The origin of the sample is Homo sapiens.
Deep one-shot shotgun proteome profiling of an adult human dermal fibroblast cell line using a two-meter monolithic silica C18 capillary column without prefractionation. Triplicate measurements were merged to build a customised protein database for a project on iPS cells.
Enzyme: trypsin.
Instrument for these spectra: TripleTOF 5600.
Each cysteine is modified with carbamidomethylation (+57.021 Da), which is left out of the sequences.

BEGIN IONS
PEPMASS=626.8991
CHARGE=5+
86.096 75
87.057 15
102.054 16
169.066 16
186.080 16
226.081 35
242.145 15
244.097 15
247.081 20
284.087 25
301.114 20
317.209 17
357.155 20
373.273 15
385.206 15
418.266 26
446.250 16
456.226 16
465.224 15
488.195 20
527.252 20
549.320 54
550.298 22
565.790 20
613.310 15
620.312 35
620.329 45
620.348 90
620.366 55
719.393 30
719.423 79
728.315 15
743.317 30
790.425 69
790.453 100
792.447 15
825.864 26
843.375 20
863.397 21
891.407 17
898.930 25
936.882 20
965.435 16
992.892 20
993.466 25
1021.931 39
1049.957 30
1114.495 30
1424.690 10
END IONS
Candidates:
#1 GQDMETEAHQNKLEEMINELAVAMTAVK (good)
PTMs: none; Elemental formula: C130H216N36O47S3; Precursor mass error: -6.0 ppm; Backbone bonds with an ion: 7 of 27; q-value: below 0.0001; Measured neutral mass: 3129.459 Da; Residues whose order the peaks leave open: G1-D3, M4-N18, A23-M24, T25-K28
Marked peaks: 418.266 (y4), 620.348 (y6), 719.423 (y7), 790.453 (y8), 301.114 (b3), 1049.957 (b18²⁺), 1114.495 (b19²⁺), 743.317 (b19³⁺), 284.087 (b3-NH3), 86.096 (imm L/I), 87.057 (imm N), 102.054 (imm E)